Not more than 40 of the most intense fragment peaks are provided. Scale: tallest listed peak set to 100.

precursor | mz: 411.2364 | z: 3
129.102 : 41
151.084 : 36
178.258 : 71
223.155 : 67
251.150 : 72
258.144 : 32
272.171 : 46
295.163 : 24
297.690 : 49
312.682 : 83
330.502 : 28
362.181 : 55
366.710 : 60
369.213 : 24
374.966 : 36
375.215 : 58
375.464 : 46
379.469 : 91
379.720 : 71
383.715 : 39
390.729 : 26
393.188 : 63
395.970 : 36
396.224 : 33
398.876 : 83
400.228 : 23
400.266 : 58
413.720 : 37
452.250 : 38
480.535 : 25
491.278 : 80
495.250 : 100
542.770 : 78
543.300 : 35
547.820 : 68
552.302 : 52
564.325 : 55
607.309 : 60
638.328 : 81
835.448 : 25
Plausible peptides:
#1 HISKKWGFTK	high, 99%
Formula: C59H90N16O13
Calculated mass: 1230.6873 Da
Intensity explained: 29%
Bonds covered: 6 of 9
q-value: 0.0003
Observed mass: 1230.687 Da
Residues the ladder does not order: S3-K4, G7-T9
What each peak is:
mz,ion
452.25,y4
638.33,y5
383.72,y6++
491.28,y8++
547.82,y9++
251.15,b2
297.69,b5++
390.73,b6++
543.30,b9++
129.10,y1-H2O
223.16,a2

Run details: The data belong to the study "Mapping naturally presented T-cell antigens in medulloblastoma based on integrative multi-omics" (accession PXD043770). Derived from Homo sapiens. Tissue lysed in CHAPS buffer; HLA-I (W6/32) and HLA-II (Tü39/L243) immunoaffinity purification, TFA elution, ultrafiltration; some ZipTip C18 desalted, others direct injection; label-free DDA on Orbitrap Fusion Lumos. Conditions of this sample: material: brain tumor tissue; clinical group: medulloblastoma; extract: HLA class I immunoprecipitation (W6/32). No digest: the peptides were measured without adding a protease. MS/MS on Orbitrap Fusion Lumos, fragmentation by CID.